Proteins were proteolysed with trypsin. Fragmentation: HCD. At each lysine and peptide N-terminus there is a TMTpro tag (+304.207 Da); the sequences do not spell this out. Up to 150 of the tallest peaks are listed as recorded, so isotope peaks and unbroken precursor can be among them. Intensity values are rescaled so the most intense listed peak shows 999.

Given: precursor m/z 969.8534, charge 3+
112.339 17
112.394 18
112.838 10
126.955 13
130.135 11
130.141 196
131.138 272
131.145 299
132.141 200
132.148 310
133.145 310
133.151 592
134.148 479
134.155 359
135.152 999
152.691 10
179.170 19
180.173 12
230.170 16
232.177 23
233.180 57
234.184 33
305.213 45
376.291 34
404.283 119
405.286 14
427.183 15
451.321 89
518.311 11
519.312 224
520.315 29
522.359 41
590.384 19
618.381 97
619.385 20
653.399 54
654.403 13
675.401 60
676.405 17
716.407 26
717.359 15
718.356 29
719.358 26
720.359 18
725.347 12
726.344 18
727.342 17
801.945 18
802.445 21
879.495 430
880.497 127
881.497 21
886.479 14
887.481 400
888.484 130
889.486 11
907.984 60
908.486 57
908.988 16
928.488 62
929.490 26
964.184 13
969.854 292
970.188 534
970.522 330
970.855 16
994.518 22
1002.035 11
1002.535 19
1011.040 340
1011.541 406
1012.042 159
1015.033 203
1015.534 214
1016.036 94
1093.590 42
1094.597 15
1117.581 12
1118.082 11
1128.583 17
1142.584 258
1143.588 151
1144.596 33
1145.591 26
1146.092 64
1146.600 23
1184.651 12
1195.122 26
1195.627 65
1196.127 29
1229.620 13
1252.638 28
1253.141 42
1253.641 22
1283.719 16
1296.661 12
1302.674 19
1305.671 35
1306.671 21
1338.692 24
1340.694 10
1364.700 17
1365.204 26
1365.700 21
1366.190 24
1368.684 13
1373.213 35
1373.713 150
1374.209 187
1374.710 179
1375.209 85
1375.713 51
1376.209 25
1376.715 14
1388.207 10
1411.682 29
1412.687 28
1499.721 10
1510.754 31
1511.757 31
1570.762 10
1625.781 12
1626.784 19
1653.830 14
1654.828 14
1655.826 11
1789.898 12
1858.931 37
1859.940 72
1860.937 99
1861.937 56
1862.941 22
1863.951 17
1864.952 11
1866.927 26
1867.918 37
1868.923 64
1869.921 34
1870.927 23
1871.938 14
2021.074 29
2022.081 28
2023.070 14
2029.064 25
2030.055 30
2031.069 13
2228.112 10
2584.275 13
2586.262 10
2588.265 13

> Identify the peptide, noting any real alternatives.
VDVGPDPSLVYRPDVDPEMAK
ID confidence: confident, 99%

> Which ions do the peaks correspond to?
135.152 reporter ion | 133.151 reporter ion | 970.188 prec^3 13C | 134.148 reporter ion | 879.495 y5 | 1011.541 y15^2 13C | 887.481 b6 | 134.155 reporter ion | 1011.040 y15^2 | 970.522 prec^3 13C2 | 132.148 reporter ion | 133.145 reporter ion | 131.145 reporter ion | 969.854 prec^3 | 131.138 reporter ion | 519.312 b2 | 1015.534 b16^2 13C | 1015.033 b16^2 | 132.141 reporter ion | 130.141 reporter ion | 1012.042 y15^2 13C2 | 888.484 b6 13C | 880.497 y5 13C | 404.283 b1 | 618.381 b3 | 1016.036 b16^2 13C2 | 451.321 y1 | 1195.627 y19^2 13C | 675.401 b4 | 907.984 b14^2 | 908.486 b14^2 13C | 653.399 y3 | 305.213 intact tag | 1093.590 y7 | 1253.141 y20^2 13C | 522.359 y2 | 1305.671 y9 | 376.291 a1 | 2030.055 b16 13C | 520.315 b2 13C | 2021.074 y15 | 1196.127 y19^2 13C2 | 1252.638 y20^2 | 2022.081 y15 13C | 716.407 PSLVYR internal | 1195.122 y19^2 | 2029.064 b16 | 994.518 y6 | 1253.641 y20^2 13C2 | 881.497 y5 13C2 | 1306.671 y9 13C | 802.445 b12^2 13C | 619.385 b3 13C | 1002.535 y15-17^2 | 590.384 a3 | 801.945 b12^2 | 676.405 b4 13C | 908.988 b14^2 13C2 | 970.855 prec^3 13C3 | 1283.719 b10 | 427.183 PDVD internal | 1094.597 y7 13C | 2023.070 y15 13C2 | 405.286 b1 13C | 654.403 y3 13C | 964.184 prec-17^3 | 2031.069 b16 13C2 | 1184.651 b9 | 889.486 b6 13C2 | 130.135 reporter ion | 1002.035 y15-18^2

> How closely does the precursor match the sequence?
Compared with the calculated m/z (969.8521), the error amounts to +1.3 ppm.

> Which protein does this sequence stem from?
Inositol oxygenase (Miox, Q9QXN5), residues 3 to 23.